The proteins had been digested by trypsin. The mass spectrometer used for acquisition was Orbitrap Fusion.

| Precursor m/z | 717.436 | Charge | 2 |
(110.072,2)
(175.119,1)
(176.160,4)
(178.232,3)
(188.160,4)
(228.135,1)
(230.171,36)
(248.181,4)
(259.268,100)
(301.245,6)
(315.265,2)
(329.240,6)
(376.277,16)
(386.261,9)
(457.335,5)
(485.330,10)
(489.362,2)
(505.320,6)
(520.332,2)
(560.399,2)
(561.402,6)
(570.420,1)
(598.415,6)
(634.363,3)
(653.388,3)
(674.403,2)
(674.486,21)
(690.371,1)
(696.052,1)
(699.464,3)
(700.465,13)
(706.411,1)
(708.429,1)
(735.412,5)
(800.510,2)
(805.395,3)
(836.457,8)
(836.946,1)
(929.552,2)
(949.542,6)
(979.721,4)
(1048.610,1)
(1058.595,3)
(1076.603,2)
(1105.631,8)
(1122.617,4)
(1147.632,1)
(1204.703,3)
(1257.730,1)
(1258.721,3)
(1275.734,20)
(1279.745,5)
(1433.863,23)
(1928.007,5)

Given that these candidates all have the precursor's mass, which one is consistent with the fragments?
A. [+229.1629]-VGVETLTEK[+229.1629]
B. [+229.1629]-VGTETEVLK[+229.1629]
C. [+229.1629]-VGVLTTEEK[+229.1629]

C, sequence [+229.1629]-VGVLTTEEK[+229.1629]. Matched fragment ions of the b and y series: 10 for A, 7 for B and 16 for C.

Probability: 99%
Matched peaks: cleaved tag at 230.171; precursor at 1433.863; y1 at 376.277; b3 at 485.330; b2 at 386.261; y8 at 1105.631; y5 at 836.457; y6 at 949.542; b1 at 329.240; a1 at 301.245; y2 at 505.320; b4 at 598.415; a3 at 457.335; y4 at 735.412; b5 at 699.464; b8 at 1058.595; y3 at 634.363; b6 at 800.510; b7 at 929.552; y7 at 1048.610; precursor-H2O²⁺ at 708.429; a4 at 570.420